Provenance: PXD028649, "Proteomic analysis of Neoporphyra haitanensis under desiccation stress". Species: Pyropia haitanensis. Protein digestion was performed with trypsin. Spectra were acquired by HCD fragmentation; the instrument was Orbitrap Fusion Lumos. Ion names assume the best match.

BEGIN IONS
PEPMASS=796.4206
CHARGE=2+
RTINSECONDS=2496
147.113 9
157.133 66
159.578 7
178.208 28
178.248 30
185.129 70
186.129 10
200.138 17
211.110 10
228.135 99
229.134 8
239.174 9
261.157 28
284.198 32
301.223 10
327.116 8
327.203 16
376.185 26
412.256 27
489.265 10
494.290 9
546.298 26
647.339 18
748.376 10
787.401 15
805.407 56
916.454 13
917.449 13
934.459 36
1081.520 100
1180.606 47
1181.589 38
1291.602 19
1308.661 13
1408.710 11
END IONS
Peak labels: 147.11 y1 +K | 261.16 y2 +N | 376.19 y3 +D | 489.27 y4 +I | 546.30 y5 +G | 647.34 y6 +T | 748.38 y7 +T | 805.41 y8 +G | 934.46 y9 +E | 1081.52 y10 +F | 1180.61 y11 +V | 1308.66 y12 +Q | 185.13 b2 +AI | 284.20 b3 +V | 412.26 b4 +Q | 916.45 y9-H2O | 1291.60 y12-NH3 | 494.29 b5-NH3 | 157.13 a2 | 200.14 int VQ-CO | 228.14 int VQ | 327.20 int VQV | 917.45 y9-H2O 13C
ID: AIVQVFEGTTGIDNK, probability 99%
Modified residues: none | Theoretical neutral mass: 1590.8253 Da | Precursor mass error: +0.8 ppm | Share of listed intensity explained: 81% | Cleavages seen: 13 of 14 | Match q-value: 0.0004 | Protein match: Uncharacterized protein (I4F81_007265, A0ACC3C347)